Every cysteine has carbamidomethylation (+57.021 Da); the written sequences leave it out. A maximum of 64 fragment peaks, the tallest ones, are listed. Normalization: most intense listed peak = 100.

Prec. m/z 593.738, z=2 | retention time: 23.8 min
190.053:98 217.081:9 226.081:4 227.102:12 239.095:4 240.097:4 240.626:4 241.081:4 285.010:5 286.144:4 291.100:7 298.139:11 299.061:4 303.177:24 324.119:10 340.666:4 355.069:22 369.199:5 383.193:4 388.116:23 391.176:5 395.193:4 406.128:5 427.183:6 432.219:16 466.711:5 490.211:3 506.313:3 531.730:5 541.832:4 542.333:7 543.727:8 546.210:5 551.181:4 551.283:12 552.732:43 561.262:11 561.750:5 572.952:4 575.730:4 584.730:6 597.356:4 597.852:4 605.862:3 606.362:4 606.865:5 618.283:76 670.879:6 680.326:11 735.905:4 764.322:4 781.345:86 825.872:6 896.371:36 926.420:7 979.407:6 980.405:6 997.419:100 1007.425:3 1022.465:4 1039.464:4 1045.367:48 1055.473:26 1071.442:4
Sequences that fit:
#1 (ac)-M(ox)TDYGEEQR, probability 0.99
Protein match: RWD domain-containing protein 1 (RWDD1, Q9H446) | Residues: 1-9 | Species: Homo sapiens | Stretches of unproven order: Q8-R9
Ions assigned:
y2 303.18
y3 432.22
y4 561.26
y5 618.28
y6 781.35
y6^2 391.18
y7 896.37
y8 997.42
b1 190.05
b2 291.10
b3 406.13
y6-NH3 764.32
y8-H2O 979.41
y8-H2O^2 490.21
b2-CH4SO 227.10
b3-H2O 388.12
b4-H2O 551.18
prec-H2O^2 584.73
int(TD) 217.08
y8-H2O isotope 980.41

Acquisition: The sample derives from Homo sapiens. BT-474 cell lysates digested; full proteome fractionated by hydrophilic strong anion exchange (24 fractions) and phosphopeptides enriched and fractionated (4 fractions); LC-MS/MS on a Q Exactive. The sample: strain: BT-474; material: cultured breast cancer cells; extract: full proteome, hydrophilic strong anion exchange fractionation; fraction: 18. The protein sample was treated with trypsin for digestion. Fragmentation = HCD.